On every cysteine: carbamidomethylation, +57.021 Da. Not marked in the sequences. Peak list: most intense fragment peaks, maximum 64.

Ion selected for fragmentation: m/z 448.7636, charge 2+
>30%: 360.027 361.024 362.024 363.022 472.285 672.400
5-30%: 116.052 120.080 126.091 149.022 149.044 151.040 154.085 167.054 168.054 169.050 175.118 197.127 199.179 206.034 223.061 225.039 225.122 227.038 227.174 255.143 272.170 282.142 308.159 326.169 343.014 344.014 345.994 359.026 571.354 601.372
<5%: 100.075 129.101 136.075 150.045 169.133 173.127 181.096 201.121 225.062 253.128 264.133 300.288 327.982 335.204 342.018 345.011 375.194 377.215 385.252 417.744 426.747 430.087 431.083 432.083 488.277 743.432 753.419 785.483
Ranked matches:
1. [-17.0265]-QLTLPVSR, 0.95
Calculated mass: 895.5127 Da | Error: -0.1 ppm | Cleavages seen: 4 of 7 | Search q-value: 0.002 | Source protein: Man(5)GlcNAc(2)-PP-dolichol translocation protein RFT1 (Rft1, Q8C3B8) | Location: 213-220 | Taxon: Mus musculus | Measured neutral mass: 895.513 Da | Order not shown by the fragments: L4-S7
Peak assignments: y_1 175.118 | y_5 571.354 | y_6 672.400 | y_7 785.483 | b_2 225.122 | b_3 326.169 | b_3-H2O 308.159 | a_2 197.127

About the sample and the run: Proteins were cut into peptides with trypsin. Run on Q Exactive HF-X.